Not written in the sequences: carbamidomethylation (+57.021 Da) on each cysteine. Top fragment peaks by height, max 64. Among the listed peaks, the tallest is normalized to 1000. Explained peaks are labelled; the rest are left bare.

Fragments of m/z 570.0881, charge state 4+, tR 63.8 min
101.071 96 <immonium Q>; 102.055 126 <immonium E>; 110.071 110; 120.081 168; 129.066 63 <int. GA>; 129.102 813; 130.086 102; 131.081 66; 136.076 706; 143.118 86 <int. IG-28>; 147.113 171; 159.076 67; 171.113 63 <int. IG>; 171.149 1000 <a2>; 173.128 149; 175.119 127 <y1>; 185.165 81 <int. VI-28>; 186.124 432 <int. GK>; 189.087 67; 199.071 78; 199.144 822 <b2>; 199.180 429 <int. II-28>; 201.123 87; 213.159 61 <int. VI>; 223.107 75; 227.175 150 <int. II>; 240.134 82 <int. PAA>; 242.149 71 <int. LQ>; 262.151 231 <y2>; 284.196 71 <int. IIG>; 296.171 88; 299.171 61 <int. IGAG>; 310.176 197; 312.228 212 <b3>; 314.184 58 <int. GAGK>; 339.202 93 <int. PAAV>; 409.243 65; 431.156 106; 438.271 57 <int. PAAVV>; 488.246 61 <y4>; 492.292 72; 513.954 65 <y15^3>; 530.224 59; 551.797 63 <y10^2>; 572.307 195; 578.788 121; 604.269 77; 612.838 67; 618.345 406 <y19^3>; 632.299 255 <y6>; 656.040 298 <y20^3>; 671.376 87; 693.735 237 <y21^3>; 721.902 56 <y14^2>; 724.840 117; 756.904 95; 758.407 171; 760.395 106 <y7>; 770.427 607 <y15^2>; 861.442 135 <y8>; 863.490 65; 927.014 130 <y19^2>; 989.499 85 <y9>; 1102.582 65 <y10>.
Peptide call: VVIIGAGKPAAVVLQTKGSPESR
Certainty: confident
Formula: C101H177N29O30 | Theoretical neutral mass: 2276.3216 Da | Error: +0.7 ppm | Intensity explained: 62% | Protein match: Neutral alpha-glucosidase AB (GANAB, Q14697) | Location: 892-914 | Species: Homo sapiens | Precursor neutral mass: 2276.323 Da | Order not fixed by the main ion series: G5-K8, A10-V13, G18-S19, P20-E21

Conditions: The material is from Homo sapiens. For digestion, trypsin was used. The experiment used HCD for fragmentation.